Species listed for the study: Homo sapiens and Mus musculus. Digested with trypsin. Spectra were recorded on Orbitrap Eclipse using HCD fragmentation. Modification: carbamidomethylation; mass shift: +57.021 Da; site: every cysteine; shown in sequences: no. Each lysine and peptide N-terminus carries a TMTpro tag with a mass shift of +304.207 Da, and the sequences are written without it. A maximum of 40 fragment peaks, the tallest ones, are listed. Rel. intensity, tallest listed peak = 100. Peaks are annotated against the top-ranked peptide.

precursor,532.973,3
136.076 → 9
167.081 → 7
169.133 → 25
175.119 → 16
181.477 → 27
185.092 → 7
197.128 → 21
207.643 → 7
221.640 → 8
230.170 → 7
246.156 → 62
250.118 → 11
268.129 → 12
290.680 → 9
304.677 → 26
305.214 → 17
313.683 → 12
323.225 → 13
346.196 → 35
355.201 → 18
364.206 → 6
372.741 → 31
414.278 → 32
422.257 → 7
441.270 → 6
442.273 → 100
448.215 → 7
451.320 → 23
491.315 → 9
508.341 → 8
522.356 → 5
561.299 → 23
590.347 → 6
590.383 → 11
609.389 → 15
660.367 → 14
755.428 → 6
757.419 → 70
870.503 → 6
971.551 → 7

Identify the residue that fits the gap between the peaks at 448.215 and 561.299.
The spacing of 113.084 matches leucine or isoleucine (L/I), whose residue mass is 113.084.

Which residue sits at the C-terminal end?
Arginine, i.e. R.

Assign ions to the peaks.
175.119 -> y1+; 246.156 -> y2+; 448.215 -> y4+; 561.299 -> y5+; 660.367 -> y6+; 757.419 -> y7+; 870.503 -> y8+; 971.551 -> y9+; 442.273 -> b1+; 221.640 -> b1++; 313.683 -> b3++; 364.206 -> b4++; 304.677 -> b3-H2O++; 355.201 -> b4-H2O++; 414.278 -> a1+; 167.081 -> int(PS-H2O); 169.133 -> int(PV-CO); 185.092 -> int(PS); 197.128 -> int(PV); 305.214 -> whole tag

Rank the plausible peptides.
HPSTLPVISDAR (prob. 99%)

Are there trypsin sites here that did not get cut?
The peptide contains none.

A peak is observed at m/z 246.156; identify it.
The ion y2+ gives the peak at m/z 246.156; it corresponds to the last 2 residues (AR), charge 1+.